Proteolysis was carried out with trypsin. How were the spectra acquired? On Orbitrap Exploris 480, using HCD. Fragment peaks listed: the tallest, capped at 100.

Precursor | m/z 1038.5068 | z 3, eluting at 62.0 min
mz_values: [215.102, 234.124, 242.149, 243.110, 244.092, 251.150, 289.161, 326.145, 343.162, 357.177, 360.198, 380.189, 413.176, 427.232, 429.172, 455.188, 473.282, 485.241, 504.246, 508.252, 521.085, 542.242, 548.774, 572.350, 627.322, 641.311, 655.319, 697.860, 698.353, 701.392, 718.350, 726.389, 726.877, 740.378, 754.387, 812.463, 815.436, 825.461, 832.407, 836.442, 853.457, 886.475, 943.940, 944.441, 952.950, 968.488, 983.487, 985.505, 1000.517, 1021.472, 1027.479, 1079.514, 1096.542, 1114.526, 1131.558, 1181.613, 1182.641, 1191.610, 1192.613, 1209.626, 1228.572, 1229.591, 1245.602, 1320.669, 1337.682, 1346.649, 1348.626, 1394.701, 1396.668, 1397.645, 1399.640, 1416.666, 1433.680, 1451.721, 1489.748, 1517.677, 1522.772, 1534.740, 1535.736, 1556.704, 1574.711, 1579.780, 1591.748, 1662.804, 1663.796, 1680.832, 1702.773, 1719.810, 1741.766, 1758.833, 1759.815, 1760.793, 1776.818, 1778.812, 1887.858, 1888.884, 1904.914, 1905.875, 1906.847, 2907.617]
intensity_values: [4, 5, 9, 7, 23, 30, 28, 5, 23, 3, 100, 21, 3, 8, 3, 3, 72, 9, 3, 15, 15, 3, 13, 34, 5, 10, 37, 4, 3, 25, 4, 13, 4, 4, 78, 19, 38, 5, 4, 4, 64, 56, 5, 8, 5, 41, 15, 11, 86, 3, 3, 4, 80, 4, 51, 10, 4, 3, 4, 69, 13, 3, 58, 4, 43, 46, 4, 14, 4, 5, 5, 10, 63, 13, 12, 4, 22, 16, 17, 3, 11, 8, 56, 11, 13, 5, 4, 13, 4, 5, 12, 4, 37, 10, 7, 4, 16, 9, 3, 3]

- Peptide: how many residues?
  It has 29 residues.

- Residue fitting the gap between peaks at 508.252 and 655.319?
  They sit 147.067 apart, and that matches phenylalanine (F) (residue mass 147.068).

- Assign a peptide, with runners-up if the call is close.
    LHEQFVVDQIQGGAGTSTNMNANEVIANR (confidence 99%)

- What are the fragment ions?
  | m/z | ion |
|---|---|
| 289.161 | y2 |
| 360.198 | y3 |
| 473.282 | y4 |
| 572.350 | y5 |
| 701.392 | y6 |
| 815.436 | y7 |
| 886.475 | y8 |
| 1000.517 | y9 |
| 1131.558 | y10 |
| 1245.602 | y11 |
| 1346.649 | y12 |
| 1433.680 | y13 |
| 1534.740 | y14 |
| 1591.748 | y15 |
| 1719.810 | y17 |
| 1776.818 | y18 |
| 952.950 | y19++ |
| 251.150 | b2 |
| 380.189 | b3 |
| 508.252 | b4 |
| 655.319 | b5 |
| 754.387 | b6 |
| 853.457 | b7 |
| 427.232 | b7++ |
| 968.488 | b8 |
| 1096.542 | b9 |
| 548.774 | b9++ |
| 1209.626 | b10 |
| 1337.682 | b11 |
| 1394.701 | b12 |
| 697.860 | b12++ |
| 1451.721 | b13 |
| 1522.772 | b14 |
| 1579.780 | b15 |
| 1680.832 | b16 |
| 1114.526 | b21++ |
| 983.487 | y9-NH3 |
| 1228.572 | y11-NH3 |
| 1416.666 | y13-NH3 |
| 1574.711 | y15-NH3 |
| 1702.773 | y17-NH3 |
| 1758.833 | y18-H2O |
| 1759.815 | y18-NH3 |
| 1887.858 | y19-NH3 |
| 943.940 | y19-H2O++ |
| 944.441 | y19-NH3++ |
| 1079.514 | b9-NH3 |
| 1191.610 | b10-H2O |
| 1320.669 | b11-NH3 |
| 1663.796 | b16-NH3 |
| 832.407 | b16-NH3++ |
| 627.322 | a5 |
| 726.389 | a6 |
| 825.461 | a7 |
| 215.102 | internal VD |
| 242.149 | internal QI |
| 243.110 | internal QGG |
| 244.092 | internal DQ |
| 343.162 | internal VDQ |
| 357.177 | internal DQI |
| 429.172 | internal NANE |
| 504.246 | internal EQFV |
| 1192.613 | b10-H2O iso1 |
| 1535.736 | y14 iso1 |